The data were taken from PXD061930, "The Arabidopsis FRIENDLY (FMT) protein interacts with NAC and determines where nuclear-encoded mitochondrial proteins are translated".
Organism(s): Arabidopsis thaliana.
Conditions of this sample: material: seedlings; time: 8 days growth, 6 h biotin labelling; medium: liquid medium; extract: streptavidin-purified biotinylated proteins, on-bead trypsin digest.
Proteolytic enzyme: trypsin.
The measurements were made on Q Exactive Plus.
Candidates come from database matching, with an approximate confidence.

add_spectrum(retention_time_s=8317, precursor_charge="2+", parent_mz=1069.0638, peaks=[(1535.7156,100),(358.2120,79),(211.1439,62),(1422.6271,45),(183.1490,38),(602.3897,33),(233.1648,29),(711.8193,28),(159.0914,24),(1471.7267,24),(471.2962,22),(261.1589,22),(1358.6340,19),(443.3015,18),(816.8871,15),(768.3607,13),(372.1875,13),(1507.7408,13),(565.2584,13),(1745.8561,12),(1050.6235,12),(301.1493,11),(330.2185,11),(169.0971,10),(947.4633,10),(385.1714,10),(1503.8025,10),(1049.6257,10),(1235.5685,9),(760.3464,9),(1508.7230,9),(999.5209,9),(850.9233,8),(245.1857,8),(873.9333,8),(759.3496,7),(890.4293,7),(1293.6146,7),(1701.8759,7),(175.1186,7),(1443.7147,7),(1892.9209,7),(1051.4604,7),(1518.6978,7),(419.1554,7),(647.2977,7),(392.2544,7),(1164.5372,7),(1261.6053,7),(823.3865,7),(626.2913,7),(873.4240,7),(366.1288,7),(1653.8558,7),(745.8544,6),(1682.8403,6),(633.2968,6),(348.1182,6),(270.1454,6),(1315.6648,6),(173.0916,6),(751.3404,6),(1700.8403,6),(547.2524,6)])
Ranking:
1. TAQALM[Oxidation]DFNREELPLFIL, 0.90
Monoisotopic mass: 2136.0925 Da; Mass error: +9.6 ppm; Backbone bonds with an ion: 10 of 17; Measured neutral mass: 2136.113 Da; Peptide ends: one end was not made by the enzyme
Assigned peaks: 245.1857 y2, 392.2544 y3, 602.3897 y5, 173.0916 b2, 301.1493 b3, 372.1875 b4, 1164.5372 b10, 647.2977 b11²⁺, 1422.6271 b12, 711.8193 b12²⁺, 1535.7156 b13, 768.3607 b13²⁺, 816.8871 b14²⁺, 1745.8561 b15, 873.4240 b15²⁺, 1892.9209 b16, 1358.6340 b12-CH4SO, 1518.6978 b13-NH3, 759.3496 b13-H2O²⁺, 358.2120 int(PLF), 471.2962 int(LPLF), 873.9333 b15²⁺ iso1